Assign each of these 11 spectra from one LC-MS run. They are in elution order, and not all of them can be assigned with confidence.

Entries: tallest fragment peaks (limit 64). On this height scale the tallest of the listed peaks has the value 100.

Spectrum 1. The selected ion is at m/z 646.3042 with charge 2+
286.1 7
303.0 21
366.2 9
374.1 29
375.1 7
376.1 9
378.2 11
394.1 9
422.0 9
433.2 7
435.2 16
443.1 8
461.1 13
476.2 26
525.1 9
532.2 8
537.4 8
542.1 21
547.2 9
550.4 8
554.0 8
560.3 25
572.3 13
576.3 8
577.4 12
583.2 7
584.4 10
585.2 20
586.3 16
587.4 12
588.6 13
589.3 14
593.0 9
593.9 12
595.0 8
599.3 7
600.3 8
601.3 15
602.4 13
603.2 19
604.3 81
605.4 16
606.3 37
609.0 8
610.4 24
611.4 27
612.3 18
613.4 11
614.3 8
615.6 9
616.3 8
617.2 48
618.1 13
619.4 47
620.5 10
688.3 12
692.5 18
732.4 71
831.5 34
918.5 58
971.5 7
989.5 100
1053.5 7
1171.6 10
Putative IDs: {"C[Propionamide]QASVQGATEAR": "more likely than not"}
Precursor neutral mass: 1290.594 Da
Peak assignments: 286.1 b2-NH3+, 303.0 b2+, 374.1 b3+, 433.2 a4+, 443.1 b4-H2O+, 461.1 b4+, 476.2 y4+, 532.2 a5+, 547.2 y5+, 560.3 b5+, 604.3 y6+, 605.4 y6+ 13C, 688.3 b6+, 732.4 y7+, 831.5 y8+, 918.5 y9+, 971.5 y10-H2O+, 989.5 y10+

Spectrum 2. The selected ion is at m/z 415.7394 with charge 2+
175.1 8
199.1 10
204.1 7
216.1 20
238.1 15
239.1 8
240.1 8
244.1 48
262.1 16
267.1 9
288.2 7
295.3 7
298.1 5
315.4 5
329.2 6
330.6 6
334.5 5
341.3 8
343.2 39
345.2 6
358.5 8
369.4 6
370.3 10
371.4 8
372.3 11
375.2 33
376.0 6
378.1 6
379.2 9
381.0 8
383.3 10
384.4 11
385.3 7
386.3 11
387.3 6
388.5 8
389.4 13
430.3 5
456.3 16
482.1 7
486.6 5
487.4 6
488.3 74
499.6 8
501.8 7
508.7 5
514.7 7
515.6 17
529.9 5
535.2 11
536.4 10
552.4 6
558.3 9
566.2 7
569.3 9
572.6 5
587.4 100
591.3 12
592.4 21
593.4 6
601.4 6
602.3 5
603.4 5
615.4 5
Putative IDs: {"[Carbamidomethyl]-GEVLISR": "about even", "GE[Carbamidomethyl]VLISR": "less likely"}
Positional isomers that this scan does not fully resolve.
Precursor neutral mass: 829.464 Da
Peak assignments (best match): 175.1 y1+, 216.1 a2+, 244.1 b2+, 262.1 y2+, 343.2 b3+, 375.2 y3+, 376.0 y3+ 13C, 456.3 b4+, 488.3 y4+, 569.3 b5+, 587.4 y5+

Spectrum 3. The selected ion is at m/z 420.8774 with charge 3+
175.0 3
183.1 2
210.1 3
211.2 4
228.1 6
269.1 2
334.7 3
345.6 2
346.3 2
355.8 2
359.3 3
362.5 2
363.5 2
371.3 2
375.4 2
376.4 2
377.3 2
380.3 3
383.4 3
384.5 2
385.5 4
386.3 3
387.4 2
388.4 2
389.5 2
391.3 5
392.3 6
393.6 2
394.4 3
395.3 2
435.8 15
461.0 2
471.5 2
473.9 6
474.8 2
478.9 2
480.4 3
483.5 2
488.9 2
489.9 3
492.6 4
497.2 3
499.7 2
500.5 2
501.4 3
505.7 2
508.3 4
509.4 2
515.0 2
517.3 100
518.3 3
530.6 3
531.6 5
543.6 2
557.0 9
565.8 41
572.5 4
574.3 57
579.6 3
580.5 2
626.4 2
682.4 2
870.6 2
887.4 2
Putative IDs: {"LNYSDH[Carbamidomethyl]DVIK": "about even", "LNYSDHD[Carbamidomethyl]VIK": "less likely"}
Positional isomers that this scan does not fully resolve.
Precursor neutral mass: 1259.610 Da
Peak assignments (best match): 211.2 b2-NH3+, 228.1 b2+, 334.7 y5++, 359.3 y3+, 391.3 b3+, 392.3 y6++, 435.8 y7++, 501.4 b8++, 517.3 y8++, 574.3 y9++

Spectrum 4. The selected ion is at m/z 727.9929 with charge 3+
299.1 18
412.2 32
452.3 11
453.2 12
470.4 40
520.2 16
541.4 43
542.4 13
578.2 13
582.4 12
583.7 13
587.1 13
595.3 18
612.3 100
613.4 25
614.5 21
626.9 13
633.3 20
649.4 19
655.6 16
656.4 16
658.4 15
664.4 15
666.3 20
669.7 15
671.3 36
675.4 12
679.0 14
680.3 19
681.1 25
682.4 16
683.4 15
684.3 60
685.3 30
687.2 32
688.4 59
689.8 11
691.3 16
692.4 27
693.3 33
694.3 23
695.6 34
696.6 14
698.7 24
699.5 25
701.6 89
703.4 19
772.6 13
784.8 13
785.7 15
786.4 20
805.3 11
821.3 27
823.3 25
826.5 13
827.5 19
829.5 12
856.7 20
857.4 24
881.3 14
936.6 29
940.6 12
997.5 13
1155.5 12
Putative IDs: {"EQSGEYEC[Propionamide]SASNDVAAPVVR": "about even"}
Precursor neutral mass: 2180.957 Da
Peak assignments: 412.2 b7++, 470.4 y4+, 541.4 y5+, 542.4 y5+ 13C, 578.2 b10++, 612.3 y6+, 613.4 y6+ 13C, 666.3 a6+, 679.0 b12++, 680.3 y13++, 785.7 b14++, 805.3 b7-H2O+, 821.3 b15++, 823.3 b7+, 826.5 y8+ or y15++, 940.6 y9+, 997.5 b8+, 1155.5 b10+

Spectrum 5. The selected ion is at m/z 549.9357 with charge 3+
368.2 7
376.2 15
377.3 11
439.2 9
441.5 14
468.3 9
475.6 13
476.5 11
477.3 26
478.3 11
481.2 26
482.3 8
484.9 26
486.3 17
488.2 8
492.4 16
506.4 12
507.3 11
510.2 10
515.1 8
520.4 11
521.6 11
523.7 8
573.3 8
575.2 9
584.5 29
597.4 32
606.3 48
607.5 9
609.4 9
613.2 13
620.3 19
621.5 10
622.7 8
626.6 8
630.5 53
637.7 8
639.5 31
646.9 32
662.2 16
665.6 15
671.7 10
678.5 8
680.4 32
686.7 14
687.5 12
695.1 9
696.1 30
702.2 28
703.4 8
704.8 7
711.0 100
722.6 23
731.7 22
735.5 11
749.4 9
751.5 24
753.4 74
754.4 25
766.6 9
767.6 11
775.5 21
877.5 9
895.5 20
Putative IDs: no peptide assigned
Precursor neutral mass: 1646.785 Da

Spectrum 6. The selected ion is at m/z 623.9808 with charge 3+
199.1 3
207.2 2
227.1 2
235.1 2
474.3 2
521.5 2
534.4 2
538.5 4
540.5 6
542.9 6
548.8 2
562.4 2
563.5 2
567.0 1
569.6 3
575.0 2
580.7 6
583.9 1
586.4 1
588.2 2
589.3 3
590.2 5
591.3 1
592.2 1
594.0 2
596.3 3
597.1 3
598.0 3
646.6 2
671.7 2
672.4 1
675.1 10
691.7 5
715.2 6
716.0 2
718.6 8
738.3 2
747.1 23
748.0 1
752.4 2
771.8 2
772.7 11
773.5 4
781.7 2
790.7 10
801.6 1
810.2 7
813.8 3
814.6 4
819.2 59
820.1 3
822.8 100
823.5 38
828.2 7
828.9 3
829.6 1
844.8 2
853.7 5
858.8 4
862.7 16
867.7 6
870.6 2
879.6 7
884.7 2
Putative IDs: {"LITNSEEIAFYN[Deamidated]GNKR": "less likely"}
Precursor neutral mass: 1868.921 Da
Peak assignments: 199.1 a2+, 589.3 y5+, 771.8 y13++, 822.8 y14++

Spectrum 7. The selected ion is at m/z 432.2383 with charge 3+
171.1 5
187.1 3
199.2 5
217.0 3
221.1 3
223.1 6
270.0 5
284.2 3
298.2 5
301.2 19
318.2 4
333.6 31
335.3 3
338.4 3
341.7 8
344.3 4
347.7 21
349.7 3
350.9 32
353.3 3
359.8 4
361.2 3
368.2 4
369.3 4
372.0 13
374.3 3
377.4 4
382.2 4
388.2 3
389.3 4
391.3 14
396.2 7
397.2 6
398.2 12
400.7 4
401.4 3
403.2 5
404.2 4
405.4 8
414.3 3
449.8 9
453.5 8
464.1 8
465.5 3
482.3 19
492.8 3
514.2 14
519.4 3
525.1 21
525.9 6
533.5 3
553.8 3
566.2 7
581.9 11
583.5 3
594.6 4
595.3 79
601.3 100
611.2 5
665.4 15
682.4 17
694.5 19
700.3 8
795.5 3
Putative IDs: {"E[Dehydrated]KLELVSYFGK": "more likely than not", "EKLE[Dehydrated]LVSYFGK": "less likely"}
Positional isomers that this scan does not fully resolve.
Protein's organism: Mus musculus | Precursor neutral mass: 1293.693 Da
Peak assignments (best match): 187.1 y2-NH3+, 223.1 b2-NH3+, 298.2 b5++, 301.2 y5++, 341.7 y6-H2O++, 347.7 b6++, 350.9 y6++, 391.3 b7++, 398.2 y7-H2O++, 482.3 b4+, 514.2 y4+, 595.3 b5+, 601.3 y5+, 694.5 b6+, 700.3 y6+

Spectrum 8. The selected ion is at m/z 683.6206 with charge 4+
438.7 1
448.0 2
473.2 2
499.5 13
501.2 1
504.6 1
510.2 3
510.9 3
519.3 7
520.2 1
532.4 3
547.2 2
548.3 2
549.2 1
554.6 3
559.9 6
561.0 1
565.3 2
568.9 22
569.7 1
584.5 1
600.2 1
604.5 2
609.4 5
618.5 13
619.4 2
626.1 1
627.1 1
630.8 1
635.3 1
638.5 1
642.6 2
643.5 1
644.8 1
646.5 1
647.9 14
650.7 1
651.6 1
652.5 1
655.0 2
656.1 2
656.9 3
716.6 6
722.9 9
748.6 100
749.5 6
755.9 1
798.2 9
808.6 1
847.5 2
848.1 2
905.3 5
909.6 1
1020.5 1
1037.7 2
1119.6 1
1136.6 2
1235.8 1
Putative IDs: {"QAEHVPPYDVVPSM[Oxidation]RPVVLVGPSLK via the M+1 peak": "highly likely"}
Modified residues: oxidation on M14 | Cleavages seen: 5 of 24 | Precursor neutral mass: 2730.453 Da (M+1 peak)
Peak assignments: 499.5 y14+++, 519.3 b9++, 547.2 b5-H2O+, 568.9 b10++, 618.5 b11++, 722.9 y20+++, 748.6 y14++, 798.2 y15++, 847.5 y16++, 905.3 y17++, 1037.7 b9+, 1136.6 b10+

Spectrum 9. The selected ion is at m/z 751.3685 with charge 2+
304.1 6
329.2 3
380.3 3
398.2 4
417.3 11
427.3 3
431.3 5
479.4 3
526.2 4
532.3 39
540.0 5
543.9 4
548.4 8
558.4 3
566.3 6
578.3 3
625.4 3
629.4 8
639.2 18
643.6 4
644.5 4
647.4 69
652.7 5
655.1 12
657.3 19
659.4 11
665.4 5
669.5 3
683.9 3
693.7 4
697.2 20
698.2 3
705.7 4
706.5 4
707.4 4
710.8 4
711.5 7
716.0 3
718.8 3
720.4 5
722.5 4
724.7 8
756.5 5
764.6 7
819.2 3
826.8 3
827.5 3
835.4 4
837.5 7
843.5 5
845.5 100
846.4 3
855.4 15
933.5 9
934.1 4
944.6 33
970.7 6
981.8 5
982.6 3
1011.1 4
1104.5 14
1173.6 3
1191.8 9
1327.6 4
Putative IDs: {"S[Dehydrated]QLSC[Carbamidomethyl]VVVDDIER": "about even", "SQLS[Dehydrated]C[Carbamidomethyl]VVVDDIER": "less likely"}
Positional isomers that this scan does not fully resolve.
Precursor neutral mass: 1500.722 Da
Peak assignments (best match): 304.1 y2+, 380.3 b4-H2O+, 398.2 b4+, 417.3 y3+, 532.3 y4+, 558.4 b5+, 639.2 b6-H2O+, 647.4 y5+, 657.3 b6+, 756.5 b7+, 837.5 b8-H2O+, 845.5 y7+, 846.4 y7+ 13C, 855.4 b8+, 944.6 y8+, 970.7 b9+, 1104.5 y9+, 1173.6 y10-H2O+, 1191.8 y10+, 1327.6 b12+

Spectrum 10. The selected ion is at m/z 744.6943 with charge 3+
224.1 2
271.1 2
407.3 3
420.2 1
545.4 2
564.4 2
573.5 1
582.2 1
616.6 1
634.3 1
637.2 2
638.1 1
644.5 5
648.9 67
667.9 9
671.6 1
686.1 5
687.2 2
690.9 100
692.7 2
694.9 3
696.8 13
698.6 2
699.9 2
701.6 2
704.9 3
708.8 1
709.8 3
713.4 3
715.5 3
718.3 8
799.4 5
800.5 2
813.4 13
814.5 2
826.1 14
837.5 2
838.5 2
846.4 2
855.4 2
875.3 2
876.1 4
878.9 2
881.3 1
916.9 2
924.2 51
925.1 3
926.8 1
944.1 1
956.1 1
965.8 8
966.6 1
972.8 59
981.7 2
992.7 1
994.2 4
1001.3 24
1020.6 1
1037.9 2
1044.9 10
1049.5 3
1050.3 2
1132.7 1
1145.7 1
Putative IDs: {"GSSGPPVYVDLAYIPNHC[Propionamide]SGK": "more likely than not"}
Precursor neutral mass: 2231.061 Da
Peak assignments: 271.1 b4-H2O+, 407.3 y7++, 648.9 y17+++, 667.9 y18+++, 690.9 y19-H2O+++, 694.9 y12++, 696.8 y19+++, 813.4 y7+, 814.5 y7+ 13C, 826.1 y14++, 924.2 y16++, 972.8 y17++, 1001.3 y18++, 1044.9 y19++

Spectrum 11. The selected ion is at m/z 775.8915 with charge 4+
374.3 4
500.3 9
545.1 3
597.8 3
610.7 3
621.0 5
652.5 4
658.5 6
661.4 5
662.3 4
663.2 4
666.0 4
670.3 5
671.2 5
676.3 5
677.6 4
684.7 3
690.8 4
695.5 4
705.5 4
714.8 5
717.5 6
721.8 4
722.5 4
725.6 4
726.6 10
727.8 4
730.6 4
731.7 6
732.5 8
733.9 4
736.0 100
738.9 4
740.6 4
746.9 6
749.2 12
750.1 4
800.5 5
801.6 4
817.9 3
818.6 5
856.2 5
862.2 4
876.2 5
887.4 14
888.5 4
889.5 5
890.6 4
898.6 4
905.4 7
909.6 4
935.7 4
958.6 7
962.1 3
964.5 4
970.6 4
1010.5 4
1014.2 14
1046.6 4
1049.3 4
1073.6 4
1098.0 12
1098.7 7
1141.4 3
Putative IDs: {"TM[Oxidation]ATAALAASPAPVSNLQGPYLASGDQPLDR via the M+1 peak": "highly likely"}
Modified residues: oxidation on M2 | Cleavages seen: 7 of 30 | Precursor neutral mass: 3099.537 Da (M+1 peak)
Peak assignments: 500.3 y4+, 676.3 b7+, 736.0 b16++, 887.4 y8+, 888.5 y8+ 13C, 905.4 b10+, 958.6 y9+, 1014.2 y19++, 1073.6 b12+, 1098.0 y21++ or b23-H2O++

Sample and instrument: Species listed for the study: Mus musculus and Rattus norvegicus. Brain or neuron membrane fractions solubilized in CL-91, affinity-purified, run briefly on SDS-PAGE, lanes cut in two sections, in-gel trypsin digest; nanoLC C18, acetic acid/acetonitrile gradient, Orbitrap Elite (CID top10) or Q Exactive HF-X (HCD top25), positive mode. Conditions of this sample: material: brain membrane fraction; treatment: affinity purification with anti-CAC1A; method: Orbitrap Elite, CID top10. Digestion of the proteins employed trypsin. Ions fragmented via CID. Low-resolution MS/MS; allow 0.5 m/z on fragment masses.